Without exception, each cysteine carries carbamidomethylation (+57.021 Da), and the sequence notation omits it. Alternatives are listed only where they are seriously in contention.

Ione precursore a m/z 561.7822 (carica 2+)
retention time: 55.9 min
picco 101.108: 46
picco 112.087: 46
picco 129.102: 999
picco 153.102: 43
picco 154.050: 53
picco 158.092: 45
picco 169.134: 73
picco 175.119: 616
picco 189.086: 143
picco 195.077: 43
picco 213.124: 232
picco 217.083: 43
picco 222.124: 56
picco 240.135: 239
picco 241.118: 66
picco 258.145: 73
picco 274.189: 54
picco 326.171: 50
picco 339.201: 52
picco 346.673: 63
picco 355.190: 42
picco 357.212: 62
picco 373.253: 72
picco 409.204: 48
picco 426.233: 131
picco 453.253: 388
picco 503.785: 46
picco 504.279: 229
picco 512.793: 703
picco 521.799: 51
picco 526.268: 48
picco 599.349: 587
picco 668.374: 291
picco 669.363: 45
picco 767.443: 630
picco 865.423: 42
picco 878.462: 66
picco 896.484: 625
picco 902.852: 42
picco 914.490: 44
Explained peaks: 175.119 is y1 +R | 274.189 is y2 +V | 373.253 is y3 +V | 599.349 is y5 +PE | 865.423 is y7 +VS[Phospho] | 258.145 is b2 +KE | 357.212 is b3 +V | 158.092 is y1-NH3 | 668.374 is y6-H3PO4 | 767.443 is y7-H3PO4 | 896.484 is y8-H3PO4 | 240.135 is b2-H2O | 241.118 is b2-NH3 | 339.201 is b3-H2O | 426.233 is b4-H3PO4 | 101.108 is a1 | 512.793 is parent-H3PO4++ | 326.171 is internal PEV | 112.087 is immonium R-NH3
ID: KEVS[Phospho]PEVVR, 0.99
Modified residues: phosphorylation on S4
Elemental formula: C45H80N13O18P
Theoretical neutral mass: 1121.5482 Da
Mass error: +1.5 ppm
Matched intensity: 61%
Bond coverage: 6 of 8
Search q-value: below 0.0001
From protein: Zinc finger CCCH domain-containing protein 13 (ZC3H13, Q5T200)
Species: Homo sapiens

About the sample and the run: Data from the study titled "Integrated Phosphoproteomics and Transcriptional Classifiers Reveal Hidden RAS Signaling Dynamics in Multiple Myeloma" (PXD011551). This one is from Homo sapiens. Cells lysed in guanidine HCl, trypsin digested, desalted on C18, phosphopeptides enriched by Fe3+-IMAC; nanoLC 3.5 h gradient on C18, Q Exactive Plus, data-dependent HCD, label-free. The sample: health: multiple myeloma; strain: AMO-1; extract: phosphopeptide enrichment (Fe3+-IMAC). Proteins were digested with trypsin. Setup: Q Exactive Plus, HCD.